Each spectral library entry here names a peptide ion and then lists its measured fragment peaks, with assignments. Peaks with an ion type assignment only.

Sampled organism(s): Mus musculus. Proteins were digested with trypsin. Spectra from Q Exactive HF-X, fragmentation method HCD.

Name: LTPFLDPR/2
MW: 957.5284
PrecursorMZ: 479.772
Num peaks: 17
70.066 21 immonium P
74.061 4 immonium T
86.097 40 immonium L/I
120.081 10 immonium F
175.119 9 y1
187.144 19 a2
215.139 10 b2
217.133 15 internal PF-CO
245.128 13 internal PF
272.171 100 y2
358.212 3 internal PFL
372.705 4 y6++
376.186 2 internal FLD
473.239 22 internal PFLD
500.279 2 y4
647.352 5 y5
744.407 9 y6
Probability correct: 0.98

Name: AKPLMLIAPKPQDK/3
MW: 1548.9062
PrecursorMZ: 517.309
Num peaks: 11
129.102 100 y1-H2O
200.140 9 b2
356.704 2 y6++
450.932 5 y12+++
487.251 16 y4
675.895 6 y12++
712.399 12 y6
783.436 11 y7
896.521 7 y8
1009.605 4 y9
1140.641 4 y10
Probability correct: 0.99

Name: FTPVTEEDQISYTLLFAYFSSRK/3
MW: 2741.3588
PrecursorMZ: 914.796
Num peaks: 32
197.129 45 internal PV
199.108 5 internal TP
201.123 13 internal VT
221.129 42 a2
249.123 25 b2
280.165 11 internal TPV-H2O
298.176 23 internal TPV
328.166 6 b3-H2O
360.140 6 internal TEE
373.135 6 internal EDQ
427.216 11 internal PVTE
477.279 19 y4
503.261 11 y8++
556.261 10 internal PVTEE
624.353 33 y5
787.408 60 y6
791.921 11 y13++
832.091 21 y21+++
858.446 70 y7
1005.515 100 y8
1034.526 22 y17++
1099.045 20 y18++
1099.545 29 y18++ 13C
1118.600 50 y9
1149.577 75 y19++
1231.681 22 y10
1247.625 36 y21++
1332.724 40 y11
1495.799 15 y12
1496.812 16 y12 13C
1582.832 42 y13
1938.986 4 y16
Probability correct: 0.99

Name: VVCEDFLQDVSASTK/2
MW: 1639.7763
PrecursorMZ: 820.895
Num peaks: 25
120.081 34 immonium F
129.102 38 y1-H2O
147.113 21 y1
171.149 100 a2
199.144 48 b2
233.059 9 internal CE
242.149 9 internal LQ
245.075 9 internal ED
302.153 15 b3
335.193 15 y3
348.086 20 internal CED
406.230 12 y4
493.262 31 y5
495.155 9 internal CEDF
546.224 9 b5
592.331 15 y6
707.357 28 y7
818.387 19 y8-NH3
835.414 36 y8
948.500 32 y9
1095.566 20 y10
1210.595 15 y11
1339.639 8 y12
1425.617 4 y13-NH3
1442.645 41 y13
Probability correct: 0.99

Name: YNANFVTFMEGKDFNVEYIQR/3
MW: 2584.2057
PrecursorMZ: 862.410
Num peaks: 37
186.088 33 internal NA
186.124 13 internal GK
249.124 20 internal TF
250.119 16 a2
261.088 35 b2-NH3
278.114 100 b2
303.178 17 y2
330.181 14 internal FVT-H2O
333.157 19 internal ANF
348.193 10 internal FVT
349.150 26 b3
416.262 17 y3
446.163 16 b4-NH3
463.188 9 b4
579.327 37 y4
593.227 14 b5-NH3
610.258 16 b5
684.853 16 y11++
685.354 17 y11++ 13C
708.370 51 y5
740.366 9 y12-H2O++
749.376 18 y12++
938.951 70 y15++
988.484 50 y16++
1068.547 61 y8
1154.562 40 y19++
1183.574 79 y9
1211.596 13 y20++
1311.671 15 y10
1351.648 7 y11-NH3
1368.689 53 y11
1479.702 8 y12-H2O
1480.706 8 y12-NH3
1497.742 31 y12
1628.772 26 y13
1775.857 12 y14
1876.905 15 y15
Probability correct: 0.99